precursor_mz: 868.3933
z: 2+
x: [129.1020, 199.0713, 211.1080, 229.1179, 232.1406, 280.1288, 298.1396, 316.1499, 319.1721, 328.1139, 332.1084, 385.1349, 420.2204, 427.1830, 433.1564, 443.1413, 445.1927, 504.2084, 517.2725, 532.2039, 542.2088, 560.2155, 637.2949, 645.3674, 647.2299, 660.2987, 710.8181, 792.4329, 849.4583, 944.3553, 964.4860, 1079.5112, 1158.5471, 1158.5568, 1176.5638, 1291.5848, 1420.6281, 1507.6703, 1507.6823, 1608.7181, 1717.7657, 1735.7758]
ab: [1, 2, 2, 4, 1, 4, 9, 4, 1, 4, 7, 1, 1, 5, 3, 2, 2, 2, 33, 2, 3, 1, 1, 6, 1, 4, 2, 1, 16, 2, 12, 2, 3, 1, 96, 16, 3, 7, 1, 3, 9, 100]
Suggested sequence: (fo)-VTSEDPDDGFKPTSGR
ID confidence: 80%
Competing matches: something else (prob. 20%)
Observed mass: 1734.772 Da
Assigned peaks:
ion	m/z
prec	1735.7758
y(11)	1176.5638
y(5)	517.2725
y(8)	849.4583
y(12)	1291.5848
y(9)	964.4860
b(3)-18	298.1396
internal SED	332.1084
y(14)	1507.6703
y(6)	645.3674
b(4)-18	427.1830
internal DPD	328.1139
b(2)	229.1179
b(3)	316.1499
internal PDDGFK	660.2987
y(15)	1608.7181
b(5)-18	542.2088
y(13)	1420.6281
internal TSED	433.1564
b(2)-18	211.1080
internal PDDGF	532.2039
internal DPDD	443.1413
y(10)	1079.5112
b(9)	944.3553
b(4)	445.1927
y(13)(2+)	710.8181
y(11)-18	1158.5568
y(3)	319.1721
internal PDDG	385.1349
y(7)	792.4329
y(2)	232.1406
b(5)	560.2155
y(4)	420.2204
y(12)-18(2+)	637.2949

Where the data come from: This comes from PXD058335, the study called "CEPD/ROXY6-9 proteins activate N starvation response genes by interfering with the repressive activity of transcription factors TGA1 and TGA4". The sample analysed here came from Arabidopsis thaliana. Sample details: strain: Col-0; material: root; treatment: biotin 150 µM, 1 h; extract: streptavidin pull-down of biotinylated proteins. Proteins were digested with trypsin. For these measurements the instrument was Q Exactive HF. The peak lists were processed by MaxQuant, which moves fragments of known charge to their 1+ m/z.